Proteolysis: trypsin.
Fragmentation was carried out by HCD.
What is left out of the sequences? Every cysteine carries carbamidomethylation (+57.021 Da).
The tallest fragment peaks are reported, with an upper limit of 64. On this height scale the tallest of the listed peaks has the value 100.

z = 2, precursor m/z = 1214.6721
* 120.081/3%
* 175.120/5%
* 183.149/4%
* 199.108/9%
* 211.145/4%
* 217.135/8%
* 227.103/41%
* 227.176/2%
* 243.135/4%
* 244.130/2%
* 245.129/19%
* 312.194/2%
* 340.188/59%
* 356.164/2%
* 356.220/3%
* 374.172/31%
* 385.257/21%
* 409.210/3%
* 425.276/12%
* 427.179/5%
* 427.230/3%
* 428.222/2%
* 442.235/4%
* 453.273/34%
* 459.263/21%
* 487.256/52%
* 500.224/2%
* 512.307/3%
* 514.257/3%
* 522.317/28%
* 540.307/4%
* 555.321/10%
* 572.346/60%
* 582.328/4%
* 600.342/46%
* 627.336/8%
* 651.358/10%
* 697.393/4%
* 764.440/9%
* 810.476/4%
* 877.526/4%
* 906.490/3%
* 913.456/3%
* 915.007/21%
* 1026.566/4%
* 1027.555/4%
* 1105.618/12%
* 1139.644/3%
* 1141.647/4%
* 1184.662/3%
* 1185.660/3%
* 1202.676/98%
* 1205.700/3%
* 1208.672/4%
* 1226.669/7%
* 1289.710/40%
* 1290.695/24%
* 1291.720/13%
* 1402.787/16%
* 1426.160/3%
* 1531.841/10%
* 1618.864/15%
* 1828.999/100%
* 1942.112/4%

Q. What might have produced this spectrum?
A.
1) FPELLPLSELSPPMLIEHPLR (confidence 0.99)

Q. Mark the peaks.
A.
* 1828.999 = y16
* 1202.676 = y10
* 572.346 = a5
* 340.188 = internal PEL
* 487.256 = b4
* 600.342 = b5
* 227.103 = internal PE
* 1289.710 = y11
* 453.273 = internal PELL
* 374.172 = b3
* 522.317 = y4
* 459.263 = a4
* 385.257 = y3
* 915.007 = y16(2+)
* 245.129 = b2
* 1402.787 = y12
* 1618.864 = y14
* 1105.618 = y9
* 1531.841 = y13
* 651.358 = y5
* 199.108 = internal PE-CO
* 764.440 = y6
* 627.336 = internal PLSELS
* 217.135 = a2
* 1226.669 = b11
* 175.120 = y1
* 1026.566 = b9
* 810.476 = b7
* 697.393 = b6
* 540.307 = internal PLSEL
* 243.135 = internal EL
* 582.328 = b5-H2O
* 211.145 = internal LP
* 877.526 = y7
* 1942.112 = y17
* 183.149 = internal LP-CO
* 1208.672 = b11-H2O
* 906.490 = y16-NH3(2+)
* 120.081 = F immonium
* 1185.660 = y10-NH3
* 1184.662 = y10-H2O
* 1139.644 = b10
* 356.220 = internal ELL
* 356.164 = b3-H2O
* 227.176 = internal LL

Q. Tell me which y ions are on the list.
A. y1, y3, y4, y5, y6, y7, y9, y10, y11, y12, y13, y14, y16 and y17.